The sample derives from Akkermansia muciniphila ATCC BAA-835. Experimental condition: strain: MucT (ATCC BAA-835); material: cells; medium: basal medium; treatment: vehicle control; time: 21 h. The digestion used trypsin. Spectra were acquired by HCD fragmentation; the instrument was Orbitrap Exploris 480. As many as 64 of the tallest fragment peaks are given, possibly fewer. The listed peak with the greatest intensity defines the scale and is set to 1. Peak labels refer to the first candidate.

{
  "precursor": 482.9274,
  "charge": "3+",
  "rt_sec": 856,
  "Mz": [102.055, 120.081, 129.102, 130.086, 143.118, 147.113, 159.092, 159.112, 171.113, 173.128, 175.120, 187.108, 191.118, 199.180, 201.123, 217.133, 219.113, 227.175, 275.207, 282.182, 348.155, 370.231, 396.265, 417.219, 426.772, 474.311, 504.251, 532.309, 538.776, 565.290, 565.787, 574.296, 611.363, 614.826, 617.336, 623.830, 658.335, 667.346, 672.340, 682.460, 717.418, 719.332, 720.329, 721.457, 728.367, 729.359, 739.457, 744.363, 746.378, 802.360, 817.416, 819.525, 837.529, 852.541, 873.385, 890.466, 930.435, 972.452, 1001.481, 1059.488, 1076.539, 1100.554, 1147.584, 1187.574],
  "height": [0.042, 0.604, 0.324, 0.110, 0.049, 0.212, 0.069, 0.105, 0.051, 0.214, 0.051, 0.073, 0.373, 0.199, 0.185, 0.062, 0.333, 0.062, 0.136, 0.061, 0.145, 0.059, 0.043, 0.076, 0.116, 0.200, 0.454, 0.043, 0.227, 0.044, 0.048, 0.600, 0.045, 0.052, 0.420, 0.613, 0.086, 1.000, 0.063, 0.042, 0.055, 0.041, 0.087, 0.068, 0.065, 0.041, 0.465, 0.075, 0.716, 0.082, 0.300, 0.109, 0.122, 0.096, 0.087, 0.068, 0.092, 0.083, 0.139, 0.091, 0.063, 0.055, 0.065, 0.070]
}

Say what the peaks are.
667.35 -> y11 2+; 623.83 -> y10 2+; 574.30 -> y9 2+; 129.10 -> y1-H2O; 538.78 -> y8 2+; 173.13 -> a2; 147.11 -> y1; 201.12 -> b2; 275.21 -> y2; 130.09 -> y1-NH3; 658.34 -> y11-H2O 2+; 159.09 -> W immonium; 890.47 -> y7; 1147.58 -> y9; 1076.54 -> y8; 282.18 -> b3-H2O; 614.83 -> y10-H2O 2+; 565.79 -> y9-NH3 2+; 565.29 -> y9-H2O 2+; 532.31 -> y4; 102.06 -> E immonium

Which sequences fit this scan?
* LSVAWSRDQEKK (99%)
Probable second peptide in the scan: FAELSQNR (2+, m/z 482.75): 175.12 -> y1; 219.11 -> b2; 348.16 -> b3; 417.22 -> y3; 504.25 -> y4; 617.34 -> y5; 746.38 -> y6; 817.42 -> y7